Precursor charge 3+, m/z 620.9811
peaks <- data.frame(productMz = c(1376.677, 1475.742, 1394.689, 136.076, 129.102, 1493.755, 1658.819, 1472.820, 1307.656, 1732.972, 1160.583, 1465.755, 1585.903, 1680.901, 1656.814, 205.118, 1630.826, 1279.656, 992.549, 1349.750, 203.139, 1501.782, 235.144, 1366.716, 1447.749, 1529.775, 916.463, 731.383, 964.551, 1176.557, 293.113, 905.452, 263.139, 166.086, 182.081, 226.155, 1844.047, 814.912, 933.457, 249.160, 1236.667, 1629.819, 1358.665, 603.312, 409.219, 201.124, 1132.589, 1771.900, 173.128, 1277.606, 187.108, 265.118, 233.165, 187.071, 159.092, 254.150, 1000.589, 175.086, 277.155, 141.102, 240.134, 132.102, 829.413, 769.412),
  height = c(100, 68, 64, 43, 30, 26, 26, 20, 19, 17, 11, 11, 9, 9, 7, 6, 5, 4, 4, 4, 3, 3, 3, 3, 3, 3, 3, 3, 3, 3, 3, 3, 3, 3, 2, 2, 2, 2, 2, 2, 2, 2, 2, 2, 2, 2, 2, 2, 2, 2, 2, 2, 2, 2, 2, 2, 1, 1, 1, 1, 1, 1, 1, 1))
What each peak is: 136.076 (imm Y), 173.128 (a2), 187.108 (y2-H2O), 201.124 (b2), 205.118 (y2), 235.144 (internal-VY-CO), 254.150 (b3-H2O), 263.139 (internal-VY), 409.219 (b4), 916.463 (b8), 1132.589 (a10), 1160.583 (b10), 1279.656 (a11), 1307.656 (b11), 1376.677 (b12-H2O), 1394.689 (b12), 1465.755 (a13), 1475.742 (b13-H2O), 1493.755 (b13), 1656.814 (b14)
Proposed sequence: VTAHYRTSPFFSVYVS (high)
PTMs: none | Molecular formula: C88H125N21O24 | Monoisotopic mass: 1859.9206 Da | Precursor mass error: +0.4 ppm | Share of listed intensity explained: 65% | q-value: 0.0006 | Protein match: Endothelin-converting enzyme 1 (ECE1, P42892) | Observed mass: 1859.921 Da | Stretches of unproven order: V1-T2, A3-H4, Y5-S8, P9-F10, V15-S16

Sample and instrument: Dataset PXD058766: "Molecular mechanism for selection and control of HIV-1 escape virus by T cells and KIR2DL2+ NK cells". Organisms in this study: Homo sapiens and Human immunodeficiency virus 1. The sample: strain: CD4.221-C*12:02; material: B lymphoblastoid cells; treatment: HIV-1 NL4-3 PolV472A infection; genotype: virus Pol V472A mutant; time: 3 days post infection; extract: HLA class I peptides (W6/32 immunoprecipitation); fraction: even fraction pool. These are peptides measured without any protease digest. Mass spectrometer: Q Exactive HF.